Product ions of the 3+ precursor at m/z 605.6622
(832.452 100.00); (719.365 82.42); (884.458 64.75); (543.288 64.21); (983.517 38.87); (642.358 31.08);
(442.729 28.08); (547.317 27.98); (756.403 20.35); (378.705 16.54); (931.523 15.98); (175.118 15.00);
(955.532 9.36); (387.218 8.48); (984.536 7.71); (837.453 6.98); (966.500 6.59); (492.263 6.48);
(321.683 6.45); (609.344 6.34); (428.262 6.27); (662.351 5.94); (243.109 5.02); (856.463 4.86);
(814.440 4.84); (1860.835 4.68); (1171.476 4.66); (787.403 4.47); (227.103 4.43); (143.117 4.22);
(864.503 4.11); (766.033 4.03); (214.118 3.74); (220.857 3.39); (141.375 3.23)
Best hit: RGTLDVNQVIGDTTAVR
Confidence: 99%
Alternatives: -
Calculated mass: 1813.9646 Da | Precursor error: +0.1 ppm | Cleavages seen: 10 of 16 | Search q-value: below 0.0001 | Source protein: Catecholate siderophore receptor Fiu (fiu, Q8X7W7) | Taxon: Escherichia coli | Measured neutral mass: 1813.965 Da | Stretches of unproven order: R1-L4, T13-V16
Marked peaks:
mz,ion
175.118,y1
214.118,int. VN
243.109,int. NQ
321.683,b6^2
378.705,b7^2
428.262,b4
442.729,b8^2
492.263,b9^2
543.288,b5
547.317,y5
642.358,b6
662.351,y6
719.365,y7
756.403,b7
814.440,y8-18
832.452,y8
856.463,a8
884.458,b8
931.523,y9
955.532,a9
966.500,b9-17
983.517,b9

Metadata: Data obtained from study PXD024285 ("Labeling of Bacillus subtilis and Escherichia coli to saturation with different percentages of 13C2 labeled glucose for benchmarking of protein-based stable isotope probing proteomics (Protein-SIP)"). Species listed for the study: Escherichia coli and Bacillus subtilis subsp. subtilis 6051-HGW. Recorded for this sample: strain: K12; material: cells; medium: M9 minimal medium with glucose; treatment: glucose-2-13C labeling; dose: 0% 13C2 glucose (natural abundance). Proteins were subjected to digestion with trypsin. Spectra were recorded on Q Exactive Plus using HCD fragmentation.